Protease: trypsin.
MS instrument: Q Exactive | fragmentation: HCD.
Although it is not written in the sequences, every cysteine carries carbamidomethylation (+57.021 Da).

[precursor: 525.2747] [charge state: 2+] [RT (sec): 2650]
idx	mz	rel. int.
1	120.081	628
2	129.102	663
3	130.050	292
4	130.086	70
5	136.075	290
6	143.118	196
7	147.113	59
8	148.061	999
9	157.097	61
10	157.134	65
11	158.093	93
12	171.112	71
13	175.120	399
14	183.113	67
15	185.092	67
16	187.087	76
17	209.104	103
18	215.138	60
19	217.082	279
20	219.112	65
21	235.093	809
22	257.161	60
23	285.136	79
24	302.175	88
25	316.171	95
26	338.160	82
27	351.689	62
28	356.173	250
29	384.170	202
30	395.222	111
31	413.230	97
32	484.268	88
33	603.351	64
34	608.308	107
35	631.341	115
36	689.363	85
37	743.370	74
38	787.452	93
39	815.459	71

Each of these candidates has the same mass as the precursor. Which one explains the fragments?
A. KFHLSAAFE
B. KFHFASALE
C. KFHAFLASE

The answer is C.

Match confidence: 99%
Peak assignments:
- y1, 148.061
- y2, 235.093
- immonium F, 120.081
- y1-H2O, 130.050
- y2-H2O, 217.082
- int. FHA, 356.173
- b5, 631.341
- b3-H2O, 395.222
- int. HA, 209.104
- b3, 413.230
- b5++, 316.171
- b4, 484.268
- int. FH, 285.136
- b7, 815.459
- int. AF, 219.112